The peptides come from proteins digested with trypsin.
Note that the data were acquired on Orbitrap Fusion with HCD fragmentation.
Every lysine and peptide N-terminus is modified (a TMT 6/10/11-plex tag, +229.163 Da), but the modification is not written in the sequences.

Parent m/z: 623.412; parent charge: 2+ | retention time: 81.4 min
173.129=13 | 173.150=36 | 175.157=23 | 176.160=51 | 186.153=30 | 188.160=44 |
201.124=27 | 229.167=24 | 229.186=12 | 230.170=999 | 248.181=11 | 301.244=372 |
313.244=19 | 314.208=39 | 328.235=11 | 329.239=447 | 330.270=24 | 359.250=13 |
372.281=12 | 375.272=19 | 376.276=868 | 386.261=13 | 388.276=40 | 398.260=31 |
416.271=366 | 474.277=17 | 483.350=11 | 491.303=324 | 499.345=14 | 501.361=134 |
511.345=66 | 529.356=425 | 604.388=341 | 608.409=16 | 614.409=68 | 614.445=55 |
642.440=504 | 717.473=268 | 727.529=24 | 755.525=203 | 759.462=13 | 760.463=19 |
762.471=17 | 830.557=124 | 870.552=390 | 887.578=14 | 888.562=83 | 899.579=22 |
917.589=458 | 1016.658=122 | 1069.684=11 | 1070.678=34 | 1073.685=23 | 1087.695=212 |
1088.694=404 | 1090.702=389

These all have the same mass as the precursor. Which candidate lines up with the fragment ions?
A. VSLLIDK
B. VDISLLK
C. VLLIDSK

A. b and y ions matched: 12 for A, 4 for B and 4 for C.

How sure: 99%
Ion assignments: {"cleaved tag": 230.170, "y1": 376.276, "b4": 642.440, "y6": 917.589, "b1": 329.239, "b3": 529.356, "b6": 870.552, "a1": 301.244, "b2": 416.271, "y3": 604.388, "y2": 491.303, "y4": 717.473, "b5": 755.525, "a3": 501.361, "y5": 830.557, "prec-H2O 2+": 614.409, "b3-H2O": 511.345, "a4": 614.445, "a2": 388.276, "internal-SLL": 314.208, "b2-H2O": 398.260, "internal-SL": 201.124, "a5": 727.529, "y6-H2O": 899.579, "y2-NH3": 474.277, "y1-NH3": 359.250, "internal-SL-CO": 173.129}